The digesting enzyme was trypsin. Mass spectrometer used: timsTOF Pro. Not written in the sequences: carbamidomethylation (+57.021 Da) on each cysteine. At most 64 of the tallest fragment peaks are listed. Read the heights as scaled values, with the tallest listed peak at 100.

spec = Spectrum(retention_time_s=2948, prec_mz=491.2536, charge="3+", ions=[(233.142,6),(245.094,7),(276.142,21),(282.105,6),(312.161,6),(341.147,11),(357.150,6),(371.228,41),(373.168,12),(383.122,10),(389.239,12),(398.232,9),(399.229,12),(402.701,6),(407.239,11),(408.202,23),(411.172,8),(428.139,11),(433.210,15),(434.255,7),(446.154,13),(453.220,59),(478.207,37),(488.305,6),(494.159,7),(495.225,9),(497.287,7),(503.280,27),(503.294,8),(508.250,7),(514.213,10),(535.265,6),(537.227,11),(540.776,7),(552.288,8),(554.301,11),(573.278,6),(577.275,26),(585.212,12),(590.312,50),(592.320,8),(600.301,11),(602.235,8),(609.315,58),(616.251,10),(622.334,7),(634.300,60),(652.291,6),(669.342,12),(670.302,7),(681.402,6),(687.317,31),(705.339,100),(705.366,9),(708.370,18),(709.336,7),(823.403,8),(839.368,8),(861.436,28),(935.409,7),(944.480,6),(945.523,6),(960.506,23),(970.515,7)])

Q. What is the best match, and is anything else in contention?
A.
* NFLHVGVDSNELK	0.99

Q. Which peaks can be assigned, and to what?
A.
b2-NH3	245.094
y3-H2O	371.228
y3	389.239
y7++	402.701
LHVG internal	407.239
b8-NH3++	433.210
DSNE internal	446.154
FLHV internal	497.287
y4	503.280
y10-NH3++	540.776
y5-NH3	573.278
y5	590.312
y6	705.339
y8	861.436
y9	960.506